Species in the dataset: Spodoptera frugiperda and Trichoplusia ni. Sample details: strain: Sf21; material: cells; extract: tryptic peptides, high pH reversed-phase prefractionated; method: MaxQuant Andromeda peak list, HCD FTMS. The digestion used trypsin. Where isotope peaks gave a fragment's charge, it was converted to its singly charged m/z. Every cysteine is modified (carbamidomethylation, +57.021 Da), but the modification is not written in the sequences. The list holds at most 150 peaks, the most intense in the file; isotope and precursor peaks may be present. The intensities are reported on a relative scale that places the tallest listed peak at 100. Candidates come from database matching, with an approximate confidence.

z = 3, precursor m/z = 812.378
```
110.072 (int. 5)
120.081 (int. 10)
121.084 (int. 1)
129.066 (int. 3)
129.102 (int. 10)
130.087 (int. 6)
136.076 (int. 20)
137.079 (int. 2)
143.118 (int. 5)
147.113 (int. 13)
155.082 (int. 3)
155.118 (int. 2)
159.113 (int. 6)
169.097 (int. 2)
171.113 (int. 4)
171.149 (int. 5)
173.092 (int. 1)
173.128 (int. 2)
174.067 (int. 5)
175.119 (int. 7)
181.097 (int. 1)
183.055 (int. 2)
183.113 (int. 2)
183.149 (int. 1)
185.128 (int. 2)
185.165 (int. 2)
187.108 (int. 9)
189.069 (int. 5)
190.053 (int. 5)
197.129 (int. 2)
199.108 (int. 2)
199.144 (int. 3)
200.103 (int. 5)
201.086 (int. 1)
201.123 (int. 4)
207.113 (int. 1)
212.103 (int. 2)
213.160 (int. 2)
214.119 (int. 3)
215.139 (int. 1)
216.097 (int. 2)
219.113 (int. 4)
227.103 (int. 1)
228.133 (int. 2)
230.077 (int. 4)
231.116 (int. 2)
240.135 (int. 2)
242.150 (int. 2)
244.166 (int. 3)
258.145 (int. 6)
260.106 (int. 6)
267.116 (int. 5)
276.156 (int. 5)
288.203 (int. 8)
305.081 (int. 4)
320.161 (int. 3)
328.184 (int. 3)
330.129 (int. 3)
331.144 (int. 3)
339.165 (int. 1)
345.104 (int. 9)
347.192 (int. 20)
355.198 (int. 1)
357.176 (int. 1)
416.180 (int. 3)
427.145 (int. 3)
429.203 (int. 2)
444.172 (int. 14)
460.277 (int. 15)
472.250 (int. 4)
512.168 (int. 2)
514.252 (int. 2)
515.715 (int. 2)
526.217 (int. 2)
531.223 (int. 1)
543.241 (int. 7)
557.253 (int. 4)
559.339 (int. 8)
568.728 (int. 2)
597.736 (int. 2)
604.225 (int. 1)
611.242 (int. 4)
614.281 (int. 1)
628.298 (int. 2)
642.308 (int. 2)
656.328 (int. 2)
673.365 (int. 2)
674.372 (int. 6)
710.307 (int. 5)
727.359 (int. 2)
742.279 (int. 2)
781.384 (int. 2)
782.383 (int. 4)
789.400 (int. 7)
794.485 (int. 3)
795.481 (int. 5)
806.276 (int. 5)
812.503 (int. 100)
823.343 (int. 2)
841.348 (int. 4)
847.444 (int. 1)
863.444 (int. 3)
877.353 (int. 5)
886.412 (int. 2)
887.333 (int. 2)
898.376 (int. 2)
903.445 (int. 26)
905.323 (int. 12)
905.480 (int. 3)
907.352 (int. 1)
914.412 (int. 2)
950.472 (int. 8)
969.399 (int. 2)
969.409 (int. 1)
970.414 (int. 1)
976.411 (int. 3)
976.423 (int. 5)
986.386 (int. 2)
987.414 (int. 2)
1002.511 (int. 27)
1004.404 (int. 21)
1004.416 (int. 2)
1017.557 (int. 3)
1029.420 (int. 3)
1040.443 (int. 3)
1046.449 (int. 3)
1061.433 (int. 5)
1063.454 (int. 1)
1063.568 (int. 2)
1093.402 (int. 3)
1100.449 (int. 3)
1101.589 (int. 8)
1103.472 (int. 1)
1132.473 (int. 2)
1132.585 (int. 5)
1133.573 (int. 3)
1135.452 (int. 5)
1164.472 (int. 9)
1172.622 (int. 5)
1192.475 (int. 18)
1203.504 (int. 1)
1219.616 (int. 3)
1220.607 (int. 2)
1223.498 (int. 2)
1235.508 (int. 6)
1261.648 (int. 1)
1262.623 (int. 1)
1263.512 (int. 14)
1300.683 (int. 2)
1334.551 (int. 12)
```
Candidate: YMN[+0.9840]GHSDVVMGAAVVNDDVIAEK
Certainty: 90%
Also possible: none
Modified residues: deamidation on N3
Formula: C103H163N27O37S2
Backbone bonds with an ion: 15 of 22
Taxon: Spodoptera frugiperda
Observed mass: 2434.112 Da
Order not shown by the fragments: Y1-H5, S6-D7, D18-V19
Interpreted peaks:
mz,ion
110.072,immonium H
129.066,internal GA
129.102,y(1)-H2O
130.087,y(1)-NH3
136.076,immonium Y
137.079,immonium Y isotope
143.118,internal AV-CO
147.113,y(1)
171.113,internal AV
171.149,internal VV-CO
173.092,internal AE-CO
185.128,internal IA
185.165,internal VI-CO
189.069,internal MG
199.144,internal VV
200.103,internal GAA
201.086,internal AE
213.160,internal VI
214.119,internal VN
230.077,internal ND
231.116,internal VM
242.150,internal AAV
258.145,y(2)-H2O
260.106,internal MGA
267.116,a(2)
276.156,y(2)
328.184,internal DVI
330.129,internal DDV
331.144,internal MGAA
345.104,internal NDD
347.192,y(3)
444.172,b(8)-H2O++
460.277,y(4)
604.225,b(5)
674.372,y(6)
789.400,y(7)
806.276,b(7)
886.412,y(8)-NH3
887.333,b(8)-H2O
903.445,y(8)
976.423,a(9)
1002.511,y(9)
1004.416,b(9)
1101.589,y(10)
1135.452,b(10)
1172.622,y(11)
1192.475,b(11)
1263.512,b(12)
1300.683,y(13)
1334.551,b(13)